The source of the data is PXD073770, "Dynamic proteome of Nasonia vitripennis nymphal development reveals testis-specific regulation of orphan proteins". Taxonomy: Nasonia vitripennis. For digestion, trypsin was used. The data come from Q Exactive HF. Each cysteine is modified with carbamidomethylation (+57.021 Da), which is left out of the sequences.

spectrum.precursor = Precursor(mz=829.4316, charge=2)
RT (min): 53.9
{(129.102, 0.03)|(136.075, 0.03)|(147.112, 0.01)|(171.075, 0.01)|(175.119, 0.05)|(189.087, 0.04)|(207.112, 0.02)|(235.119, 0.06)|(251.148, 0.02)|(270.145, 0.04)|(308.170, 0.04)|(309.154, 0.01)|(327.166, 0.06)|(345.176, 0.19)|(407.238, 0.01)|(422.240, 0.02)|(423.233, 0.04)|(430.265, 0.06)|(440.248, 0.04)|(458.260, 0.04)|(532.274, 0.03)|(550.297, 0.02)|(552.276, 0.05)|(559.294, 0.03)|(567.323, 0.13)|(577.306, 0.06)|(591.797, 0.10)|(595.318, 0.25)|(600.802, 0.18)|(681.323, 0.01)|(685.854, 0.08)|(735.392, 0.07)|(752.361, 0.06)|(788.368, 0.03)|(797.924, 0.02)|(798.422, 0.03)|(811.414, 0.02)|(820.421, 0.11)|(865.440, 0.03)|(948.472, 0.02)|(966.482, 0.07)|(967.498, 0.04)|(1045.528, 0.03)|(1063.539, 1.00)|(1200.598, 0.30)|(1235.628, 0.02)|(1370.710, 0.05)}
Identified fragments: y9+ (1063.539) | y10+ (1200.598) | b6+ (595.318) | b4+ (345.176) | y10++ (600.802) | a6+ (567.323) | prec-H2O++ (820.421) | y10-H2O++ (591.797) | y12++ (685.854) | y13++ (735.392) | y8+ (966.482) | a5+ (430.265) | int HP (235.119) | b6-H2O+ (577.306) | y6+ (752.361) | b4-H2O+ (327.166) | y12+ (1370.710) | y4+ (552.276) | y1+ (175.119) | int GIH (308.170) | b5-H2O+ (440.248) | b5+ (458.260) | b3-H2O+ (270.145) | y3+ (423.233) | b2+ (189.087) | y9++ (532.274) | y9-H2O+ (1045.528) | y7+ (865.440) | y8-H2O+ (948.472) | b12+ (1235.628) | int IH (251.148) | int VGIH (407.238) | b2-H2O+ (171.075) | y5+ (681.323)
Rank 1: STVGIHPTIAEEFTR 0.99
Calculated monoisotopic mass: 1656.8471 Da; Precursor neutral mass: 1656.849 Da